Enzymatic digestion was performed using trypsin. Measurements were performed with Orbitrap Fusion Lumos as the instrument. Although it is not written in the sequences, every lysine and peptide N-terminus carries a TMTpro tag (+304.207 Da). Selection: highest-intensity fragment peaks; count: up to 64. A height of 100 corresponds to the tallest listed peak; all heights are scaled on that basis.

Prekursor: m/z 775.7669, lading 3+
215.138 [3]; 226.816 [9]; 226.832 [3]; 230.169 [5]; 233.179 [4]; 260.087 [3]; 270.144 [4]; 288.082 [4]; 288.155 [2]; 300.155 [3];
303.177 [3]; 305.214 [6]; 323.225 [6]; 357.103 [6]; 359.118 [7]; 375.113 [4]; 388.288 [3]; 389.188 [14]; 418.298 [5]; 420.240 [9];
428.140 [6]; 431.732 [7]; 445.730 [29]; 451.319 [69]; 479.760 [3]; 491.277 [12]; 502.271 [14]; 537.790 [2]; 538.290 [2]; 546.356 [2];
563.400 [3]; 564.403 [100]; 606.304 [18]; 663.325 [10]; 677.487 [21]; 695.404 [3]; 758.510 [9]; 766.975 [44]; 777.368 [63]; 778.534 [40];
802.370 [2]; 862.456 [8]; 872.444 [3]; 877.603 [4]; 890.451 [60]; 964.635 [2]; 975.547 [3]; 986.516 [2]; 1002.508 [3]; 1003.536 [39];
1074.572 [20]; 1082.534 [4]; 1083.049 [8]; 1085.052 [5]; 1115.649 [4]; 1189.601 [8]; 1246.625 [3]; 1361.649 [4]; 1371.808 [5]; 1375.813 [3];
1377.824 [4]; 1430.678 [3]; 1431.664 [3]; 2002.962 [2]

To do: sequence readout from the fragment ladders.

Neutral mass 2324.279 Da (precursor m/z 775.7669, 3+).

y series from the C-terminal end, starting value H2O + H+ (19.018):
y1 451.319: +432.301 = K(+304.21)
y2 564.403: +113.084 = L/I
y3 677.487: +113.084 = L/I
y4 778.534: +101.047 = T
y5 877.603: +99.069 = V
y6 964.635: +87.032 = S
Subtract the last y ion from the whole peptide (MH+): 1360.65 = an unresolved gap

From the N-terminus, the b series, with one proton (1.007) as its origin:
b1 420.240: +419.233 = D with the terminal +304.21
b2 491.277: +71.037 = A
b3 606.304: +115.027 = perhaps D
b4 663.325: +57.021 = G
b5 777.368: +114.043 = N
b6 890.451: +113.083 = L/I
b7 1003.536: +113.085 = L/I
b8 1074.572: +71.036 = A
b9 1189.601: +115.029 = D
b10 1246.625: +57.024 = G
b11 1361.649: +115.024 = D

Combined: DA<gap 115.027>GNLLADGDSVTLLK. These steps give only the mass of each gap. Any L could be I.

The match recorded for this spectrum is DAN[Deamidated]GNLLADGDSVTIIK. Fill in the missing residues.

N[Deamidated] accounts for the 115.027 gap (calc. 115.027).
Calculated mass 2324.272 Da; observed 2324.279 Da.

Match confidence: 99%
Ion assignments: 451.32: y1 +K; 564.40: y2 +I; 677.49: y3 +I; 778.53: y4 +T; 877.60: y5 +V; 964.64: y6 +S; 420.24: b1 +D; 491.28: b2 +A; 606.30: b3 +N[Deamidated]; 663.33: b4 +G; 777.37: b5 +N; 890.45: b6 +L; 1003.54: b7 +L; 1074.57: b8 +A; 1189.60: b9 +D; 1246.63: b10 +G; 1361.65: b11 +D; 872.44: b6-H2O; 986.52: b7-NH3; 1430.68: b12-H2O; 1431.66: b12-NH3; 862.46: a6; 975.55: a7; 215.14: int TI; 260.09: int GDS; 270.14: int SVT-H2O; 288.08: int DGD; 288.16: int SVT; 300.16: int LAD; 359.12: int ADGD; 375.11: int DGDS; 305.21: whole tag